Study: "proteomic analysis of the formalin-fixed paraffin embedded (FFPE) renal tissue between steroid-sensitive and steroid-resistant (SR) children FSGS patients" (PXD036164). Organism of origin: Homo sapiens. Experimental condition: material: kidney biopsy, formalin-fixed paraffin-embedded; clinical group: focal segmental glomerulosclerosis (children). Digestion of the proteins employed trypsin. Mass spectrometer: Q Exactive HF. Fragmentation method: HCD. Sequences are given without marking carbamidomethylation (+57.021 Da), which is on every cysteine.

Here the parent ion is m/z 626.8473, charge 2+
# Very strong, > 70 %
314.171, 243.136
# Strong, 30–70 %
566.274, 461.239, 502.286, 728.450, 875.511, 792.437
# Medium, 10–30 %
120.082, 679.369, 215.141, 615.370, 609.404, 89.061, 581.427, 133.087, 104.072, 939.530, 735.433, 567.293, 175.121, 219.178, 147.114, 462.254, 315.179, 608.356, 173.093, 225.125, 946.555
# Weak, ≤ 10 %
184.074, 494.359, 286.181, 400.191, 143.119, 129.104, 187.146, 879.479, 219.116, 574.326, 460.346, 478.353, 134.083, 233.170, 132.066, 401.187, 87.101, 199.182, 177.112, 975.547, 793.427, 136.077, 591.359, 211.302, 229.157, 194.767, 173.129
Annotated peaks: immonium F = 120.082; y1 = 175.121; a2 = 215.141; internal AF = 219.116; b2-H2O = 225.125; b2 = 243.136; a3 = 286.181; b3 = 314.171; b4 = 461.239; y4 = 566.274; b5 = 574.326; y5 = 679.369; y6-CH4SO = 728.450; y6 = 792.437; y7-CH4SO = 875.511; y7 = 939.530; y8-CH4SO = 946.555
Best hit: [Formyl]-TIAFLLPM[Oxidation]FR
Match confidence: 70%
Competing matches: [Formyl]-TIAFLLP[Oxidation]MFR (confidence 15%)
The peaks do not settle the modification site.
From protein: Probable ATP-dependent RNA helicase DDX46 (DDX46, Q7L014); Position in protein: 423-432; Neutral mass: 1251.680 Da